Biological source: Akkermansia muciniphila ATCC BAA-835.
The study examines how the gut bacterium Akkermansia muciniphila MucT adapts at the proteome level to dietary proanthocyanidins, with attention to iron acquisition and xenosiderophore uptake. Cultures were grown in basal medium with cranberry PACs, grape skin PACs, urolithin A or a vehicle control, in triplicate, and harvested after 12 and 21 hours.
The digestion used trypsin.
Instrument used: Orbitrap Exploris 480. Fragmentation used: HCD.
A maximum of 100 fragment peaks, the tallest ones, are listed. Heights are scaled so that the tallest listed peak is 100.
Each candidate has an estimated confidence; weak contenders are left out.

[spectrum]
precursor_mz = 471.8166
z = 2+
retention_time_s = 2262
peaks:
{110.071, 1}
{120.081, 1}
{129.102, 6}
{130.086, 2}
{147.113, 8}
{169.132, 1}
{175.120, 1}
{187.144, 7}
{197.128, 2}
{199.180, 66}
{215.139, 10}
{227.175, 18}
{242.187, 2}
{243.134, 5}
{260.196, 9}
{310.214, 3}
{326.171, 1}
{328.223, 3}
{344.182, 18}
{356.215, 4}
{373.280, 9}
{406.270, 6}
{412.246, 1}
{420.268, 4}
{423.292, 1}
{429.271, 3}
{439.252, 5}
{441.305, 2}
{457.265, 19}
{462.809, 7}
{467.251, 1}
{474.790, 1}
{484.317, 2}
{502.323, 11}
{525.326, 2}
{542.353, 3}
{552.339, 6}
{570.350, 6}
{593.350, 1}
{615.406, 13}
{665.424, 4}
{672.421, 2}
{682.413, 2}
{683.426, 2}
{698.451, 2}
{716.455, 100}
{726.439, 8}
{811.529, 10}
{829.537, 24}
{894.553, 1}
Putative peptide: LLTLELLK (99%)
Modified residues: none
Precursor error: +2.7 ppm
Intensity explained: 91%
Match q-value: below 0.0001
Stretches of unproven order: none
Annotated peaks: 147.113 is y1, 260.196 is y2, 373.280 is y3, 502.323 is y4, 615.406 is y5, 716.455 is y6, 829.537 is y7, 227.175 is b2, 328.223 is b3, 441.305 is b4, 570.350 is b5, 683.426 is b6, 129.102 is y1-H2O, 130.086 is y1-NH3, 242.187 is y2-H2O, 484.317 is y4-H2O, 811.529 is y7-H2O, 406.270 is y7-H2O++, 310.214 is b3-H2O, 423.292 is b4-H2O, 552.339 is b5-H2O, 665.424 is b6-H2O, 199.180 is a2, 542.353 is a5, 462.809 is prec-H2O++, 187.144 is LT-CO internal, 197.128 is LT-H2O internal, 215.139 is LT internal, 243.134 is LE internal, 326.171 is TLE-H2O internal, 344.182 is TLE internal, 356.215 is LEL internal, 457.265 is LTLE internal